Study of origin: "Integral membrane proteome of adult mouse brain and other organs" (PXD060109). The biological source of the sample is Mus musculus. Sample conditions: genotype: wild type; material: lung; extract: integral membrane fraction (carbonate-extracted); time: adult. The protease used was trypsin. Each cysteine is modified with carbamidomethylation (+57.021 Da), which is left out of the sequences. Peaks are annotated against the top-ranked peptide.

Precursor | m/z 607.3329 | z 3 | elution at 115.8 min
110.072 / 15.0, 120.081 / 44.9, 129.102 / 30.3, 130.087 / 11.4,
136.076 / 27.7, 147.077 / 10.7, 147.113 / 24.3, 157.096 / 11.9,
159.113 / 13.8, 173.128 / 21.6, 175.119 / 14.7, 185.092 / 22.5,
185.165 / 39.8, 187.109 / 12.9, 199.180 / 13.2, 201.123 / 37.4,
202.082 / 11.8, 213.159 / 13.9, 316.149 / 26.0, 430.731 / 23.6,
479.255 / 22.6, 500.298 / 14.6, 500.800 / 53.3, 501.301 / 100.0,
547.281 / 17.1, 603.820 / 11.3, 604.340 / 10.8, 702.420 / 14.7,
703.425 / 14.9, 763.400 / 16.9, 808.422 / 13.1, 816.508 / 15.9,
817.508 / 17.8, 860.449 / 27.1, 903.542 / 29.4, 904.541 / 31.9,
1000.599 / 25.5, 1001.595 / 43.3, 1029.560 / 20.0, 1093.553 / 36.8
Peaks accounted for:
m/z 147.113: y1 +K
m/z 808.422: y7
m/z 201.123: b2 +IS
m/z 129.102: y1-H2O
m/z 130.087: y1-NH3
m/z 173.128: a2
Candidate sequences: {"ISVSDLINGIASLKM[+15.9949]DK": "tentative"}
Neutral mass: 1818.977 Da